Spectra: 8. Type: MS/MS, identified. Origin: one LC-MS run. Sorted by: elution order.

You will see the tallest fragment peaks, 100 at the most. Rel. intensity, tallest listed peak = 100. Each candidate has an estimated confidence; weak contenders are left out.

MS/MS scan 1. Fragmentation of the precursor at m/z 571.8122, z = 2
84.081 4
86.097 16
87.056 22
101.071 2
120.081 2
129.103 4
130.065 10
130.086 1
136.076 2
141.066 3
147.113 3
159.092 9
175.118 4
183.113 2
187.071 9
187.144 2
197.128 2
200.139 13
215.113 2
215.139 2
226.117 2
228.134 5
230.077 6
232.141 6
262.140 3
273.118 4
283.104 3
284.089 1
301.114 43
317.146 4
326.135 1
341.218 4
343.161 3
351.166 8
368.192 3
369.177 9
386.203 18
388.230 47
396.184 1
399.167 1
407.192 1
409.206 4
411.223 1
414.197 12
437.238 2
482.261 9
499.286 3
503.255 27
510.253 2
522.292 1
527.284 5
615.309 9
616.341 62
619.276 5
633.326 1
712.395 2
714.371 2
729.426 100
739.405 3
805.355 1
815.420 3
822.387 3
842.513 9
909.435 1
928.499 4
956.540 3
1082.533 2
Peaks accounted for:
* 175.118 = y1 +R
* 232.141 = y2 +G
* 388.230 = y4 +GV
* 503.255 = y5 +D
* 616.341 = y6 +L
* 729.426 = y7 +L
* 842.513 = y8 +I
* 956.540 = y9 +N
* 187.071 = b2 +AD
* 301.114 = b3 +N
* 414.197 = b4 +I
* 527.284 = b5 +L
* 215.113 = y2-NH3
* 712.395 = y7-NH3
* 283.104 = b3-H2O
* 284.089 = b3-NH3
* 396.184 = b4-H2O
* 510.253 = b5-NH3
* 273.118 = a3
* 386.203 = a4
* 499.286 = a5
* 200.139 = int NI-CO
* 228.134 = int NI
* 230.077 = int DN
* 341.218 = int NIL
* 343.161 = int DNI
* 86.097 = L/I immonium
* 87.056 = N immonium
Plausible peptides: {"ADNILLDGVGR": "99%"}
Likely also present: KDYPDWSGDQIFDK, 3+, precursor 571.93. Ions: y1 147.113, y2 262.140, b3 407.192, y3 409.206, y4 522.292, b5 619.276, b6 805.355, y8 909.435

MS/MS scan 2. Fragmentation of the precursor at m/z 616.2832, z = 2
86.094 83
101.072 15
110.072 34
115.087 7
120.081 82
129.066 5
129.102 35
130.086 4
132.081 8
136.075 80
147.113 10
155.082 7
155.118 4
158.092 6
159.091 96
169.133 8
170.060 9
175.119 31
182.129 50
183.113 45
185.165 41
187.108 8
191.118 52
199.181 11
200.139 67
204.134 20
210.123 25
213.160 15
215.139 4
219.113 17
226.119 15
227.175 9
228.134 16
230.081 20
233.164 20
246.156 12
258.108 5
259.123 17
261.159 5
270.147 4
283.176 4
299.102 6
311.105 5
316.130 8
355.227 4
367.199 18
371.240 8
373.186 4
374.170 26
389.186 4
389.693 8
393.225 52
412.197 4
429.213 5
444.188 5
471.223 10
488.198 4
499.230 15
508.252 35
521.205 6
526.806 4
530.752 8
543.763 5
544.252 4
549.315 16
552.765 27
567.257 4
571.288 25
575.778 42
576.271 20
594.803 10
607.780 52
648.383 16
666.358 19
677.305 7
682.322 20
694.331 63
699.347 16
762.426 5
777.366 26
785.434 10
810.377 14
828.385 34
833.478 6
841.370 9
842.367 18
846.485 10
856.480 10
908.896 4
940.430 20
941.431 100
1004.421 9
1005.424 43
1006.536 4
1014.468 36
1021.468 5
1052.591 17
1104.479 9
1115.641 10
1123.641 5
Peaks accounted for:
* 175.119 = y1 +R
* 246.156 = y2 +A
* 393.225 = y3 +F
* 508.252 = y4 +D
* 694.331 = y5 +W
* 841.370 = y6 +M[Oxidation]
* 1004.421 = y7 +Y
* 228.134 = b2 +QV
* 158.092 = y1-NH3
* 677.305 = y5-NH3
* 777.366 = y6-CH4SO
* 940.430 = y7-CH4SO
* 210.123 = b2-H2O
* 373.186 = b3-H2O
* 374.170 = b3-NH3
* 521.205 = b4-NH3
* 101.072 = a1
* 200.139 = a2
* 120.081 = F immonium
* 136.075 = Y immonium
* 159.091 = W immonium
Plausible peptides: {"QVYM[Oxidation]WDFAR": "99%"}

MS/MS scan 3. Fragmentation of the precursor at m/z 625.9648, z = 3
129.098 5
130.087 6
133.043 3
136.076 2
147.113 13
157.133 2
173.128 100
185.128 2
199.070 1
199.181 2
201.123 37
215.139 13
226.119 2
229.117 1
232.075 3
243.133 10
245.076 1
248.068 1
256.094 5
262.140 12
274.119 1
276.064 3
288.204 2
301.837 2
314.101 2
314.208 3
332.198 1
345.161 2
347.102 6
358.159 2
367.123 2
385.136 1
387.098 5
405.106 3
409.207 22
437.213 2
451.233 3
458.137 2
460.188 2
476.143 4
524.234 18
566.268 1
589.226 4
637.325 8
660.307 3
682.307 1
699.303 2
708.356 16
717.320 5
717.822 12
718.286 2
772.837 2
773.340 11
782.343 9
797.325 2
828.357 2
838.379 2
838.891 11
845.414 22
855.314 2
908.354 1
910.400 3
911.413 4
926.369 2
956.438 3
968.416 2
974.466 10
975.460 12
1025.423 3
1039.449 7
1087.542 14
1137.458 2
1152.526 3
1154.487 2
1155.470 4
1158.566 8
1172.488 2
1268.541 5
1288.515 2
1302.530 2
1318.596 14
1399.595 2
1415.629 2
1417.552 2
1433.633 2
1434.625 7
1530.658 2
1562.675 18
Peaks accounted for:
* 147.113 = y1 +K
* 262.140 = y2 +D
* 409.207 = y3 +F
* 524.234 = y4 +D
* 637.325 = y5 +I
* 708.356 = y6 +A
* 845.414 = y7 +H
* 974.466 = y8 +E
* 1087.542 = y9 +L
* 1158.566 = y10 +A
* 1318.596 = y11 +C[Carbamidomethyl]
* 1433.633 = y12 +D
* 717.320 = y12^2
* 1562.675 = y13 +E
* 838.379 = y14^2 +I
* 201.123 = b2 +SL
* 314.208 = b3 +I
* 130.087 = y1-NH3
* 956.438 = y8-H2O
* 1415.629 = y12-H2O
* 772.837 = y13-H2O^2
* 173.128 = a2
* 157.133 = int AL-CO
* 185.128 = int AL
* 215.139 = int IE-CO
* 229.117 = int ID
* 232.075 = int C[Carbamidomethyl]A
* 243.133 = int IE
* 245.076 = int ED
* 248.068 = int DC[Carbamidomethyl]-CO
* 276.064 = int DC[Carbamidomethyl]
* 345.161 = int C[Carbamidomethyl]AL
* 347.102 = int DC[Carbamidomethyl]A
* 358.159 = int IED
* 387.098 = int EDC[Carbamidomethyl]-H2O
* 405.106 = int EDC[Carbamidomethyl]
* 437.213 = int HAID
* 451.233 = int ALEH
* 460.188 = int DC[Carbamidomethyl]AL
* 476.143 = int EDC[Carbamidomethyl]A
* 133.043 = C(cam) immonium
Plausible peptides: {"SLIEDC[Carbamidomethyl]ALEHAIDFDK": "99%"}

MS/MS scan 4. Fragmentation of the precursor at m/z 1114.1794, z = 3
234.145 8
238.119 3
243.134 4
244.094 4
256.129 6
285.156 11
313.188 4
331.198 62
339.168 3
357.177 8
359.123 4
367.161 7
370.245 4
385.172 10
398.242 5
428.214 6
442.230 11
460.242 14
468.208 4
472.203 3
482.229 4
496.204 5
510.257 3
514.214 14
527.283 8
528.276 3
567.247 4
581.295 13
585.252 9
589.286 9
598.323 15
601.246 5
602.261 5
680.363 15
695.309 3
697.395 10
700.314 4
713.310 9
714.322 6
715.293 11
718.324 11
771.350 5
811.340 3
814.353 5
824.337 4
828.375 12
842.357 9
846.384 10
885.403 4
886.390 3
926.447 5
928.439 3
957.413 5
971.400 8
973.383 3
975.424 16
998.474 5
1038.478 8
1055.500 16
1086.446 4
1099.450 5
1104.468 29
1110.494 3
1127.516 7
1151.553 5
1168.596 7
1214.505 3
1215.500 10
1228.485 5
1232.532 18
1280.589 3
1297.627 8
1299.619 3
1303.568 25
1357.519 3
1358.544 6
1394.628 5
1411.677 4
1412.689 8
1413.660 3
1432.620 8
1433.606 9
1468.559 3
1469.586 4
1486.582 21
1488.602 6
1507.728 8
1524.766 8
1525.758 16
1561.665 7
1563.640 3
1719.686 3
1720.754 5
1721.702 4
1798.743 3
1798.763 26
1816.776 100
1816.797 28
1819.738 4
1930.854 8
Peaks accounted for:
* 234.145 = y2 +SK
* 331.198 = y3 +P
* 460.242 = y4 +E
* 589.286 = y5 +E
* 718.324 = y6 +E
* 846.384 = y7 +Q
* 975.424 = y8 +E
* 1104.468 = y9 +E
* 1232.532 = y10 +Q
* 1303.568 = y11 +A
* 1432.620 = y12 +E
* 1561.665 = y13 +E
* 1816.776 = y16 +PGT
* 285.156 = b3 +VAN
* 398.242 = b4 +L
* 527.283 = b5 +E
* 598.323 = b6 +A
* 697.395 = b7 +V
* 926.447 = b9 +ND
* 1055.500 = b10 +E
* 1168.596 = b11 +L
* 1297.627 = b12 +E
* 1411.677 = b13 +N
* 1524.766 = b14 +I
* 313.188 = y3-H2O
* 442.230 = y4-H2O
* 700.314 = y6-H2O
* 828.375 = y7-H2O
* 957.413 = y8-H2O
* 1086.446 = y9-H2O
* 1214.505 = y10-H2O
* 1215.500 = y10-NH3
* 1798.763 = y16-H2O
* 510.257 = b5-NH3
* 581.295 = b6-NH3
* 680.363 = b7-NH3
* 1038.478 = b10-NH3
* 1151.553 = b11-NH3
* 1280.589 = b12-NH3
* 1394.628 = b13-NH3
* 1507.728 = b14-NH3
* 370.245 = a4
* 238.119 = int PGT-H2O
* 243.134 = int LE
* 244.094 = int EN
* 256.129 = int PGT
* 339.168 = int NLE-H2O
* 357.177 = int NLE
* 359.123 = int NDE
* 385.172 = int PGTE
* 428.214 = int ANLE
* 472.203 = int NDEL
* 514.214 = int PGTEE
* 585.252 = int PGTEEA
Plausible peptides: {"VANLEAVNDELENIPGTEEAQEEQEEEPSK": "99%"}

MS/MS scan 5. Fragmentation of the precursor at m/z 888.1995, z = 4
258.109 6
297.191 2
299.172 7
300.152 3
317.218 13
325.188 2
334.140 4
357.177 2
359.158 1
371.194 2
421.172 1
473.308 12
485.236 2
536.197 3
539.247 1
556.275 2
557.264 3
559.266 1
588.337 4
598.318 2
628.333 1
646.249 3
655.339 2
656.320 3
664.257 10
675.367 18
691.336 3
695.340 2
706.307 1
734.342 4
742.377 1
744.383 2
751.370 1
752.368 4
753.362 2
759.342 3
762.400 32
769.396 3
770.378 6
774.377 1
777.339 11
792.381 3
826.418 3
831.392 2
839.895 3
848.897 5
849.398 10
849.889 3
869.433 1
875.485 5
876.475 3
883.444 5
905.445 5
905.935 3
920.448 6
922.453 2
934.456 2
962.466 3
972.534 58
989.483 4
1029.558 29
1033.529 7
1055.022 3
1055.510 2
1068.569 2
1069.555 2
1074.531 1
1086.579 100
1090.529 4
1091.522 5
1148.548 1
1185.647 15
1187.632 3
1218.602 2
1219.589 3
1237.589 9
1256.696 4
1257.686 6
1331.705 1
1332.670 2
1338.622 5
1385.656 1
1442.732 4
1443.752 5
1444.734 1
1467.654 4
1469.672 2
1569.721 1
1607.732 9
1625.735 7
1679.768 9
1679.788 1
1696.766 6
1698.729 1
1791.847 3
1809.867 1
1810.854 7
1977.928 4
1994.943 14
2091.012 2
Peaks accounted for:
* 317.218 = y3 +IGK
* 473.308 = y5 +GV
* 588.337 = y6 +D
* 675.367 = y7 +S
* 762.400 = y8 +S
* 875.485 = y9 +L
* 972.534 = y10 +P
* 1029.558 = y11 +G
* 1086.579 = y12 +G
* 1185.647 = y13 +V
* 1256.696 = y14 +A
* 1442.732 = y16 +GE
* 1443.752 = y30^2
* 334.140 = b3 +AFD
* 421.172 = b4 +S
* 536.197 = b5 +D
* 664.257 = b7 +GA
* 777.339 = b8 +I
* 962.466 = b10 +GK
* 1090.529 = b11 +Q
* 1237.589 = b12 +F
* 1338.622 = b13 +T
* 1467.654 = b14 +E
* 734.342 = b14^2
* 1625.735 = b16 +TG
* 1696.766 = b17 +A
* 848.897 = b17^2
* 1809.867 = b18 +I
* 905.445 = b18^2
* 1994.943 = b20 +GQ
* 744.383 = y8-H2O
* 1068.569 = y12-H2O
* 1069.555 = y12-NH3
* 1033.529 = y23-NH3^2
* 646.249 = b7-H2O
* 759.342 = b8-H2O
* 1219.589 = b12-H2O
* 1607.732 = b16-H2O
* 1679.768 = b17-NH3
* 839.895 = b17-H2O^2
* 1791.847 = b18-H2O
* 1977.928 = b20-NH3
* 2091.012 = b21-NH3
* 1074.531 = b22-NH3^2
* 258.109 = int GEA
* 299.172 = int IGQ
* 325.188 = int GGPL
* 357.177 = int DGAI
* 359.158 = int ETGA
* 371.194 = int IGEA
Plausible peptides: {"AFDSDGAIGKQFTETGAIGQIGEAVGGPLSSDGVIGK": "99%"}

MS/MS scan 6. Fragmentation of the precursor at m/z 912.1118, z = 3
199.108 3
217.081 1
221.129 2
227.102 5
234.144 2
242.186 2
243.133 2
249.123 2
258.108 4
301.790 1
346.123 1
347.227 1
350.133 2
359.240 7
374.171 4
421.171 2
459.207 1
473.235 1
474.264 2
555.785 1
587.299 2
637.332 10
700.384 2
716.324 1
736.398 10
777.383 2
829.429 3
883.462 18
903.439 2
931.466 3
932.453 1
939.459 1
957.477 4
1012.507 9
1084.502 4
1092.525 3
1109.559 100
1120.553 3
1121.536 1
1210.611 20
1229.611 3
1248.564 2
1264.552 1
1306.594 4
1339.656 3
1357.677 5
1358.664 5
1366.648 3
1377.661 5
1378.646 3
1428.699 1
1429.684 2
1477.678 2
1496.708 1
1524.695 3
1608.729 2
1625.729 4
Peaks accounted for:
* 359.240 = y3 +AIR
* 474.264 = y4 +D
* 637.332 = y5 +Y
* 736.398 = y6 +V
* 883.462 = y7 +F
* 1012.507 = y8 +E
* 1109.559 = y9 +P
* 1210.611 = y10 +T
* 1357.677 = y11 +F
* 1428.699 = y12 +A
* 242.186 = b2 +LK
* 587.299 = b5 +SEE
* 700.384 = b6 +L
* 829.429 = b7 +E
* 957.477 = b8 +Q
* 1120.553 = b9 +Y
* 1306.594 = b11 +GE
* 1377.661 = b12 +A
* 1524.695 = b13 +F
* 1092.525 = y9-NH3
* 1339.656 = y11-H2O
* 1608.729 = b14-NH3
* 199.108 = int TP
* 217.081 = int SE
* 221.129 = int FT-CO
* 227.102 = int PE
* 243.133 = int EL
* 249.123 = int FT
* 258.108 = int EQ
* 346.123 = int SEE
* 350.133 = int YGE
* 374.171 = int PEF
* 421.171 = int EQY
* 459.207 = int SEEL
* 473.235 = int PEFV
Plausible peptides: {"LKSEELEQYGEAFTPEFVYDAIR": "99%"}

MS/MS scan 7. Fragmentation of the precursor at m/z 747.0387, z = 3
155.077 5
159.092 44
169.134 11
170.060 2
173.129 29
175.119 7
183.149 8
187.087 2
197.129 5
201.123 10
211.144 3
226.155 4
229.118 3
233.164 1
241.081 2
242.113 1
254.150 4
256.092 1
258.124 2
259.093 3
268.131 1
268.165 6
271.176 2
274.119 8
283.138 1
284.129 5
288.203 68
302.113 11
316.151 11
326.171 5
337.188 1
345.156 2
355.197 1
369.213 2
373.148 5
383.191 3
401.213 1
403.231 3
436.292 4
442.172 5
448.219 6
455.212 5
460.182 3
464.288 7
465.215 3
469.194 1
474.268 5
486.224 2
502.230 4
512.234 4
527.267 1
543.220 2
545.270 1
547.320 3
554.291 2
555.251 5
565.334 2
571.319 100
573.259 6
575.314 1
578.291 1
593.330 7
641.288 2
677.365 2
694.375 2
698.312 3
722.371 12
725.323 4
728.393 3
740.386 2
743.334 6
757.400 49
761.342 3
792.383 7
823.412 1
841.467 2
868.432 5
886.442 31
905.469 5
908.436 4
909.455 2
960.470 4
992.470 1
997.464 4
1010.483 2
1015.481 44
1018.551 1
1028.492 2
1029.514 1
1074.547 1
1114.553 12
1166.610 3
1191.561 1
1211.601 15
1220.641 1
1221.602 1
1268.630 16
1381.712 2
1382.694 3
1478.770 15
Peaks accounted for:
* 175.119 = y1 +R
* 288.203 = y2 +L
* 403.231 = y3 +D
* 474.268 = y4 +A
* 571.319 = y5 +P
* 757.400 = y6 +W
* 886.442 = y7 +E
* 1015.481 = y8 +E
* 1114.553 = y9 +V
* 1211.601 = y10 +P
* 1268.630 = y11 +G
* 1381.712 = y12 +L
* 1478.770 = y13 +P
* 201.123 = b2 +SI
* 316.151 = b3 +D
* 502.230 = b4 +W
* 761.342 = b7 +AST
* 271.176 = y2-NH3
* 554.291 = y5-NH3
* 868.432 = y7-H2O
* 997.464 = y8-H2O
* 555.251 = b5-H2O
* 743.334 = b7-H2O
* 173.129 = a2
* 169.134 = int PV-CO
* 183.149 = int PL-CO
* 197.129 = int PV
* 211.144 = int PL
* 229.118 = int ID
* 241.081 = int EE-H2O
* 254.150 = int GPV
* 258.124 = int WA
* 259.093 = int EE
* 268.165 = int PLG
* 274.119 = int DW-CO
* 302.113 = int DW
* 326.171 = int PVE
* 345.156 = int WAS
* 369.213 = int TPLG
* 373.148 = int DWA
* 383.191 = int GPVE
* 455.212 = int PVEE
* 460.182 = int DWAS
* 464.288 = int PLGPV
* 593.330 = int PLGPVE
* 159.092 = W immonium
Plausible peptides: {"SIDWASTPLGPVEEWPADLR": "99%"}

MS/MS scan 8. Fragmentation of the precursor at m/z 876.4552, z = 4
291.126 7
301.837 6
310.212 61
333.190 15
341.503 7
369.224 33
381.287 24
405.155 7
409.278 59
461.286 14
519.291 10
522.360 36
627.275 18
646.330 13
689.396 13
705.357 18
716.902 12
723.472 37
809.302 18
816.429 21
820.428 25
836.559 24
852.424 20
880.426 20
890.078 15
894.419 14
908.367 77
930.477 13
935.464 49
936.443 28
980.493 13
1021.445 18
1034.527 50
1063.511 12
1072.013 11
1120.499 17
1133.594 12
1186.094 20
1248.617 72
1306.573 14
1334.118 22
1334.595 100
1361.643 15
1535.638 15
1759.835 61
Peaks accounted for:
* 333.190 = y2 +WK
* 461.286 = y3 +K
* 689.396 = y5 +LD
* 820.428 = y6 +M
* 935.464 = y7 +D
* 1034.527 = y8 +V
* 1133.594 = y9 +V
* 1248.617 = y10 +D
* 1759.835 = y14
* 880.426 = y14^2
* 1334.118 = y22^2
* 1063.511 = y27^3
* 723.472 = b7
* 836.559 = b8 +L
* 310.212 = int PVL
* 409.278 = int PVLV
* 522.360 = int PVLVL
* 627.275 = int PDWID
Plausible peptides: {"VSKPVLVLPSENDEHVPDWIDVVDMLDKWK": "90%"}

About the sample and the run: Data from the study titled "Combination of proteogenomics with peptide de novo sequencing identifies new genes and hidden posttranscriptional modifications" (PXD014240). Organism of origin: Sordaria macrospora. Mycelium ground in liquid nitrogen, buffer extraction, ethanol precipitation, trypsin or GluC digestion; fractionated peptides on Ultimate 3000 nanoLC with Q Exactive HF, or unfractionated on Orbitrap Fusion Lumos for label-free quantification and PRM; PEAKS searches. Sample conditions: strain: R19027 (wild type); genotype: wild type; genome: PRJNA391581; material: mycelium; time: 7 days; medium: BMM liquid medium; method: trypsin digestion, pH 8. Proteolytic enzyme: trypsin.